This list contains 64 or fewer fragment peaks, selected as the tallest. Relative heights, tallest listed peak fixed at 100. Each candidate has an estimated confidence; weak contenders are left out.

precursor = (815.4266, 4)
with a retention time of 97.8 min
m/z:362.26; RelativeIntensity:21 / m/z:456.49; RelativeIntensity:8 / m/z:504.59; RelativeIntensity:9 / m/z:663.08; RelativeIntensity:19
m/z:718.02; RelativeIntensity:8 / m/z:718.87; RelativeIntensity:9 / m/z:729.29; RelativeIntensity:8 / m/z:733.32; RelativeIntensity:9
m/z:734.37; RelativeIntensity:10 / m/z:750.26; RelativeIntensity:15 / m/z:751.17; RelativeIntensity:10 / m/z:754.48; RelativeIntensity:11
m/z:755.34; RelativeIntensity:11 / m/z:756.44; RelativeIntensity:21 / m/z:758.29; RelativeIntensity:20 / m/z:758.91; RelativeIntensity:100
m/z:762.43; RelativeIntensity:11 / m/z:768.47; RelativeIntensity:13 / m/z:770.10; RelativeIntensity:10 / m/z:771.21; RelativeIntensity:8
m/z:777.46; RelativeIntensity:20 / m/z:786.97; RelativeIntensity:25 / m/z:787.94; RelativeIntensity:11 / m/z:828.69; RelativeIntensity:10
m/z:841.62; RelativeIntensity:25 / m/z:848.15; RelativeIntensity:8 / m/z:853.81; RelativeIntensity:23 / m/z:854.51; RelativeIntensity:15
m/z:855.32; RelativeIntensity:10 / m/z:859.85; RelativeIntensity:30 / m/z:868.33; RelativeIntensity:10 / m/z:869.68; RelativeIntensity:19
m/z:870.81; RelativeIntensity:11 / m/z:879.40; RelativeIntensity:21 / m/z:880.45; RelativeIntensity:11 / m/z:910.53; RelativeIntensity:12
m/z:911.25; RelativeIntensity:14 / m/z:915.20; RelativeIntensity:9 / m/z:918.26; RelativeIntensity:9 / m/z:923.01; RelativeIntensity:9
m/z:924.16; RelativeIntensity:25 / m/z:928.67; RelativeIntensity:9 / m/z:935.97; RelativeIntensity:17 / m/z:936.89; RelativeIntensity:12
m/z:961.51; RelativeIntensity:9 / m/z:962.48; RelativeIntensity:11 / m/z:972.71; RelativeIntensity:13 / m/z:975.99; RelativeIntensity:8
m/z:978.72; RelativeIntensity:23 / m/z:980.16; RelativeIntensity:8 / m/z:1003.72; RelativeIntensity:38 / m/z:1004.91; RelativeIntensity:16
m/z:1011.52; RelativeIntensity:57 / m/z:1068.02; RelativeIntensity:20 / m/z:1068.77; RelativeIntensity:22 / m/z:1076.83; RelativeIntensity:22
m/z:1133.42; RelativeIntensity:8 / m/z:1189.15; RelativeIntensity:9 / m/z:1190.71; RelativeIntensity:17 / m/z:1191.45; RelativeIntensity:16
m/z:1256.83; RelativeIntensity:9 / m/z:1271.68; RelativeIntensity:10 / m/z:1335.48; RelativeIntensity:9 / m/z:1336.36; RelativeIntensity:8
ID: DLPKDDAKLKEWIIEREWNPEYKPFV
Estimated probability: 99%
Calculated monoisotopic mass: 3257.6761 Da
Mass error: +0.4 ppm
Share of listed intensity explained: 15%
Bond coverage: 7 of 25
Source protein: NAD-dependent malic enzyme (mae2, P40375)
Protein's organism: Schizosaccharomyces pombe
Observed mass: 3257.677 Da
Order not fixed by the main ion series: D1-K10, I13-R16, E17-W18, P20-K23, P24-V26
Peak annotations: y3 +PFV 362.26, y7 879.40, y14²⁺ 910.53, y15²⁺ +W 1003.72, y16²⁺ +E 1068.02, b16²⁺ 975.99, b18²⁺ +EW 1133.42, b19²⁺ +N 1190.71, y7+i 880.45

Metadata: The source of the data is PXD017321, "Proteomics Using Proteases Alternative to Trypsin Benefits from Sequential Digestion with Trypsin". The sample material stems from Schizosaccharomyces pombe OY26. Sample conditions: strain: oy26; material: whole cell lysate; extract: in-gel digest with AspN. Peptides were generated by digestion with Asp-N. Instrument = LTQ Orbitrap Elite; fragmentation = CID. Low-resolution MS/MS; allow 0.5 m/z on fragment masses.